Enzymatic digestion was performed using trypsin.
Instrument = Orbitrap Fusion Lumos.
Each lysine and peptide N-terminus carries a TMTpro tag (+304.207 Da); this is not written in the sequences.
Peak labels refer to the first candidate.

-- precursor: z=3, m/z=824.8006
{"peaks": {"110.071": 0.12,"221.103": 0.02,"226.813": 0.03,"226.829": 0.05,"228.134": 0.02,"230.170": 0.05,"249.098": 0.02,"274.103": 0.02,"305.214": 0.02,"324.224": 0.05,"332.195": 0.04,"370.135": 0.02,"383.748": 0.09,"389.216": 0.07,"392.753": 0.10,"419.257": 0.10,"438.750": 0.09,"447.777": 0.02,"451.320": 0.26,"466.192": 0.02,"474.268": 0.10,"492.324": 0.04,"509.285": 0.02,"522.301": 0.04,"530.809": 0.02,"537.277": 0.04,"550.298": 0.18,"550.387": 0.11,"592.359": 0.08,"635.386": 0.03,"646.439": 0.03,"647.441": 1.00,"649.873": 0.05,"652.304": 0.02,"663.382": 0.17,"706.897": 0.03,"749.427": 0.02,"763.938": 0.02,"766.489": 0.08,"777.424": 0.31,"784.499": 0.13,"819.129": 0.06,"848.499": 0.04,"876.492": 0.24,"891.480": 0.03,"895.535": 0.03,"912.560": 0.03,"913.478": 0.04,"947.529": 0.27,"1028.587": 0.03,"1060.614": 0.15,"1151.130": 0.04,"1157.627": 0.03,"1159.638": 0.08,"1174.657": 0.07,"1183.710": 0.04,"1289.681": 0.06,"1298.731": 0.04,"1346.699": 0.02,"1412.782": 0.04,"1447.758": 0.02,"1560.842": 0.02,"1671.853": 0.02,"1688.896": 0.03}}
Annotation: 451.320: y1, 550.387: y2, 647.441: y3, 324.224: y3^2, 784.499: y4, 392.753: y4^2, 912.560: y5, 1183.710: y8, 592.359: y8^2, 1298.731: y9, 649.873: y9^2, 1412.782: y10, 706.897: y10^2, 419.257: b1, 550.298: b2, 663.382: b3, 777.424: b4, 876.492: b5, 947.529: b6, 1060.614: b7, 1174.657: b8, 1289.681: b9, 1346.699: b10, 1447.758: b11, 1560.842: b12, 1688.896: b13, 913.478: b14^2, 766.489: y4-18, 895.535: y5-17, 1157.627: b8-17, 522.301: a2, 635.386: a3, 749.427: a4, 848.499: a5, 819.129: p-17^3, 228.134: internal IN, 274.103: internal N[Deamidated]GT, 110.071: immonium H, 305.214: tag ion
Proposed peptides:
#1 NMINVALNN[Deamidated]GTLQHPVK: 99%
Modified residues: deamidation on N9
Formula: C96[13C]14H184N26[15N]4O31S
Precursor mass error: -0.6 ppm